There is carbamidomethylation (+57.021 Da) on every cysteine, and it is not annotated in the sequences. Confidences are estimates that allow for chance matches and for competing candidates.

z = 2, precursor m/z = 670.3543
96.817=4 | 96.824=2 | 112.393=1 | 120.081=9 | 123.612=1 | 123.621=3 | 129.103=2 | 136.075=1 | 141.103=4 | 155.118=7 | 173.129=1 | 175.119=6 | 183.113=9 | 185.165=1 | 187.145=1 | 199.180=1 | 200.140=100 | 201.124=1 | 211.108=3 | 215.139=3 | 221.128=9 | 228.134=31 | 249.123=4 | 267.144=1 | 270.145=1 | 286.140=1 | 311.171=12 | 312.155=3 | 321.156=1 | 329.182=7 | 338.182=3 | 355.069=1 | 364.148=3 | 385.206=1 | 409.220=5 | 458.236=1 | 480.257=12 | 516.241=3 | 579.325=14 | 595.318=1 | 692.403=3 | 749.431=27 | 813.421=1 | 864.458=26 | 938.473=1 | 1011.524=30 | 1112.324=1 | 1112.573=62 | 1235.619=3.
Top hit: NITFDGLVAAYR
Est. probability: 99%
Other contenders: none in contention
PTMs: none | Formula: C61H94N16O18 | From protein: Methionine synthase (metH, P13009) | Taxon: Escherichia coli | Measured neutral mass: 1338.694 Da
Annotation: immonium F = 120.081, immonium Y = 136.075, y1 = 175.119, IT-CO internal = 187.145, a2 = 200.140, b2-NH3 = 211.108, IT internal = 215.139, TF-CO internal = 221.128, b2 = 228.134, TF internal = 249.123, DGL internal = 286.140, b3-H2O = 311.171, b3-NH3 = 312.155, y2-NH3 = 321.156, b3 = 329.182, y2 = 338.182, TFD internal = 364.148, DGLV internal = 385.206, y3 = 409.220, b4-H2O = 458.236, y4 = 480.257, y5 = 579.325, y6 = 692.403, y7 = 749.431, y8 = 864.458, y9 = 1011.524, y10 = 1112.573

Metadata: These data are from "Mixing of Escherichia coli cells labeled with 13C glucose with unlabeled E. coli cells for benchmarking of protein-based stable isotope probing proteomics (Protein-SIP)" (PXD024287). Sample organism: Escherichia coli. Conditions of this sample: strain: K-12; material: cell pellet; medium: M9 minimal medium with glucose. Digest: trypsin. Spectra were recorded on Q Exactive Plus using HCD fragmentation.